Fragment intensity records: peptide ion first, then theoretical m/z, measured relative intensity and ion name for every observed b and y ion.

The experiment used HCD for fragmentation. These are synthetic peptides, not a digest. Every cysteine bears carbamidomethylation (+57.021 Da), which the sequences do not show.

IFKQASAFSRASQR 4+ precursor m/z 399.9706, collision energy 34
175.119|20.5 [y1]
261.160|1.3 [b2]
303.178|2.6 [y2]
309.178|0.9 [y5²⁺]
352.694|10.2 [y6²⁺]
389.255|0.4 [b3]
390.210|3.5 [y3]
426.228|23.4 [y7²⁺]
432.235|0.4 [b12³⁺]
446.241|8.6 [y12³⁺]
461.247|7.6 [y4]
461.746|24.8 [y8²⁺]
495.264|1.8 [y13³⁺]
505.262|27.6 [y9²⁺]
517.313|1.4 [b4]
540.781|54.0 [y10²⁺]
604.810|100.0 [y11²⁺]
668.858|7.0 [y12²⁺]
704.380|1.0 [y6]
922.485|0.2 [y8]
1009.517|0.4 [y9]

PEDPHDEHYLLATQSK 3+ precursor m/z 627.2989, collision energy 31
147.113|16.8 [y1]
227.103|28.3 [b2]
234.145|19.8 [y2]
342.130|58.8 [b3]
346.138|3.0 [b6²⁺]
362.203|4.6 [y3]
463.251|13.6 [y4]
479.188|42.4 [b8²⁺]
530.793|9.5 [y9²⁺]
534.288|28.3 [y5]
560.720|33.4 [b9²⁺]
595.314|15.5 [y10²⁺]
617.262|26.7 [b10²⁺]
647.372|36.6 [y6]
652.828|4.8 [y11²⁺]
673.804|10.0 [b11²⁺]
691.268|16.8 [b6]
709.323|8.0 [b12²⁺]
721.357|24.1 [y12²⁺]
759.847|4.3 [b13²⁺]
760.456|31.5 [y7]
769.884|100.0 [y13²⁺]
827.397|21.5 [y14²⁺]
867.392|4.1 [b15²⁺]
891.918|19.4 [y15²⁺]
923.520|20.4 [y8]
957.370|9.8 [b8]
1304.648|4.3 [y11]

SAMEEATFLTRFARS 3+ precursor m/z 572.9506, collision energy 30
106.050|1.4 [y1]
159.076|15.0 [b2]
290.117|3.8 [b3]
369.206|1.1 [y6²⁺]
419.159|2.3 [b4]
425.748|2.6 [y7²⁺]
480.257|1.0 [y4]
499.283|5.5 [y8²⁺]
549.806|13.7 [y9²⁺]
585.325|31.5 [y10²⁺]
649.846|70.2 [y11²⁺]
714.367|100.0 [y12²⁺]
779.888|67.8 [y13²⁺]
815.406|3.0 [y14²⁺]

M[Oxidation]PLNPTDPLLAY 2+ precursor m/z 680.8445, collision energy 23
182.081|32.2 [y1]
253.118|46.8 [y2]
366.202|6.7 [y3]
576.339|5.1 [y5]
785.350|13.7 [b7]
882.403|10.4 [b8]
995.487|100.0 [b9]
1108.571|47.5 [b10]
1179.608|12.9 [b11]